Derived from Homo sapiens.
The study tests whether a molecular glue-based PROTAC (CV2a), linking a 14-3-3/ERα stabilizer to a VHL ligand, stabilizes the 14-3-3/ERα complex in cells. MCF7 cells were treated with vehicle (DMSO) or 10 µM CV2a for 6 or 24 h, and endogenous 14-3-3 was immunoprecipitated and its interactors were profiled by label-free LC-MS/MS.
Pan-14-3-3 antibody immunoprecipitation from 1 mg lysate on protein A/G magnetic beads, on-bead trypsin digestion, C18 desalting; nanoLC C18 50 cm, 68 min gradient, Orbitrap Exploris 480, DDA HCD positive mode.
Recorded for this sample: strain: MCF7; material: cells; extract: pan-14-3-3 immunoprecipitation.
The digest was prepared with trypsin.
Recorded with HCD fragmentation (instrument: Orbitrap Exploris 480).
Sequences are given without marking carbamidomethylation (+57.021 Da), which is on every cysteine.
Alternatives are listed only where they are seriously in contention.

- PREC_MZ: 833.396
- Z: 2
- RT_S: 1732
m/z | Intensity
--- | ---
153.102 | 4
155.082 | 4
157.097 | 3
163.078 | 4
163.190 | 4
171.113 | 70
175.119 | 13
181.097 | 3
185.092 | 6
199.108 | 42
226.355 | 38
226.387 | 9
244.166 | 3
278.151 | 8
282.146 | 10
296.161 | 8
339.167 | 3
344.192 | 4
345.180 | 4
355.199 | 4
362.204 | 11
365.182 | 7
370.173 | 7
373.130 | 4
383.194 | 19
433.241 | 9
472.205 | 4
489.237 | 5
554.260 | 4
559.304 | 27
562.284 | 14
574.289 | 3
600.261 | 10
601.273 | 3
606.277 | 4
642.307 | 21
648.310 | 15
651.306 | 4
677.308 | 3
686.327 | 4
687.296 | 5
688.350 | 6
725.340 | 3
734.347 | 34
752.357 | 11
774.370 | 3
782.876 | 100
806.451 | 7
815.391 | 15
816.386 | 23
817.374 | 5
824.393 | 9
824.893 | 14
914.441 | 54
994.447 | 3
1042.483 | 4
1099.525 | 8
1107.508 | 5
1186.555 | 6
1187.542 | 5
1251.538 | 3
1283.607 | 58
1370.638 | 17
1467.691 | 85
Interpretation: TPPSPSGQPEEPGMVR
Certainty: 99%
Could also be: -
Share of listed intensity explained: 73%; Cleavages seen: 10 of 15; Organism: Homo sapiens; Observed mass: 1664.777 Da
Peak identities:
- 155.082: internal-PG
- 157.097: internal-PS-CO
- 171.113: a2
- 175.119: y1
- 181.097: b2-H2O
- 185.092: internal-PS
- 199.108: b2
- 278.151: b3-H2O
- 282.146: internal-PPS
- 296.161: b3
- 355.199: a4
- 365.182: b4-H2O
- 370.173: internal-PSGQ
- 383.194: b4
- 554.260: internal-PSPSGQ
- 559.304: y5
- 642.307: y12²⁺
- 677.308: y13-NH3²⁺
- 688.350: y6
- 725.340: y14-H2O²⁺
- 734.347: y14²⁺
- 752.357: b8
- 782.876: y15²⁺
- 824.393: precursor-H2O²⁺
- 824.893: precursor-NH3²⁺
- 914.441: y8
- 1099.525: y10
- 1186.555: y11
- 1283.607: y12
- 1370.638: y13
- 1467.691: y14